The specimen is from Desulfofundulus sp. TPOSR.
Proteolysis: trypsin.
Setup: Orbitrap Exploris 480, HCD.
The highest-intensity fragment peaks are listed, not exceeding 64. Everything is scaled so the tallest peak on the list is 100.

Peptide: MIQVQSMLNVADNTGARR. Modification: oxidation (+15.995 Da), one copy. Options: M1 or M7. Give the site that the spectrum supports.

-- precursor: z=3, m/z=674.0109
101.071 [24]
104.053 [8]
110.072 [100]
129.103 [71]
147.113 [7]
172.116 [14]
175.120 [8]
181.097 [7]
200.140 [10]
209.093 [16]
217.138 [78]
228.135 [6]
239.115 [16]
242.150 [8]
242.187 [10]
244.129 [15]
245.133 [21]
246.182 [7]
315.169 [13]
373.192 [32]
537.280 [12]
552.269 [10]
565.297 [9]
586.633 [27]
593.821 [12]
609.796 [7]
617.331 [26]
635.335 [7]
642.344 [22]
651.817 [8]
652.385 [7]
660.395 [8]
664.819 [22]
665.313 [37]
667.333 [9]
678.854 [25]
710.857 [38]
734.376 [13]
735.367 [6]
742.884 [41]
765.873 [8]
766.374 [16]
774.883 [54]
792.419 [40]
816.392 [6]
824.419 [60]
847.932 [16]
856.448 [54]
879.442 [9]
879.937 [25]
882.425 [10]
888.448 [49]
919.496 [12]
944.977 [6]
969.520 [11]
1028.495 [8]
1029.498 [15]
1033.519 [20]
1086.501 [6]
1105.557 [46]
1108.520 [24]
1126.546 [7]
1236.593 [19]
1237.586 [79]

The site turns out to be M7: MIQVQSM(ox)LNVADNTGARR. y14^2 at 774.883, y15^2 at 824.419 and y16^2 at 888.448: consistent with M7, not with M1.

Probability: 0.99
What each peak is: 101.07 Imm-Q, 104.05 Imm-M, 175.12 y1, 217.14 a2, 245.13 b2, 315.17 int VQS, 373.19 b3, 537.28 y10^2, 593.82 y11^2, 635.34 y12-CH4SO^2, 667.33 y12^2, 678.85 y13-CH4SO^2, 710.86 y13^2, 742.88 y14-CH4SO^2, 765.87 y14-H2O^2, 766.37 y14-NH3^2, 774.88 y14^2, 792.42 y15-CH4SO^2, 824.42 y15^2, 856.45 y16-CH4SO^2, 879.44 y16-H2O^2, 879.94 y16-NH3^2, 888.45 y16^2